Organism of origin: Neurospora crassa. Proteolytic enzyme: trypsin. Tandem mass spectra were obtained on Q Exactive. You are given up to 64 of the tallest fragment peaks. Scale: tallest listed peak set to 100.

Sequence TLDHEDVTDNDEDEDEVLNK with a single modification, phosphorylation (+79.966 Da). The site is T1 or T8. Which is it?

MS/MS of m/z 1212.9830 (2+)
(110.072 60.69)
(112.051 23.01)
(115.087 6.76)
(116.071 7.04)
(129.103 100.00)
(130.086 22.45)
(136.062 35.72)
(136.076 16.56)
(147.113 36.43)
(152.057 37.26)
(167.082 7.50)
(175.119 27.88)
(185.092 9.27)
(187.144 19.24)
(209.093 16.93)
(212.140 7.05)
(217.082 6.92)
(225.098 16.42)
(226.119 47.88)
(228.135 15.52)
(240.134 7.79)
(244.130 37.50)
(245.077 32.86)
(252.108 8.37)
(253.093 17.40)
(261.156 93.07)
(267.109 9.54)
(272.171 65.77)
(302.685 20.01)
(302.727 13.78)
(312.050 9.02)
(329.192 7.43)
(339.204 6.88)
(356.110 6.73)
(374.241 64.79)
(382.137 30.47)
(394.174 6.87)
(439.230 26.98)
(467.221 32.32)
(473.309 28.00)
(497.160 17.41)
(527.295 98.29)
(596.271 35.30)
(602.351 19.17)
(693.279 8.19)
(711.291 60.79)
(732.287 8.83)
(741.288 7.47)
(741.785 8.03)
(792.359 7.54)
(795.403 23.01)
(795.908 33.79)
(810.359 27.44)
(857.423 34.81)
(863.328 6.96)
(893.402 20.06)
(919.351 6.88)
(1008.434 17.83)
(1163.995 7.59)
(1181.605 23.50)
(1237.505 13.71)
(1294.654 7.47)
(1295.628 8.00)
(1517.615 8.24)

It is T8, and not T1, that fits b4 at 467.221, b5 at 596.271 and b6 at 711.291. T8 is the site: TLDHEDVT[Phospho]DNDEDEDEVLNK.

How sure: 0.99
Identified fragments:
Imm-H	110.072
y1-H2O	129.103
y1-NH3	130.086
y1	147.113
a2	187.144
int(ED-CO)	217.082
int(DH-CO)	225.098
int(LN)	228.135
y2-NH3	244.130
int(ED)	245.077
int(DH)	253.093
y2	261.156
int(HE)	267.109
y3	374.241
int(DHE)	382.137
a4	439.230
b4	467.221
y4	473.309
int(DHED)	497.160
b5	596.271
y5	602.351
b6-H2O	693.279
b6	711.291
b13-H3PO4++	741.288
b13-H3PO4++ iso1	741.785
b7-H2O	792.359
b7	810.359
b15-H3PO4++	863.328
b8-H3PO4	893.402
b9-H3PO4	1008.434
precursor-H3PO4++	1163.995
b11-H3PO4	1237.505
y13-H3PO4	1517.615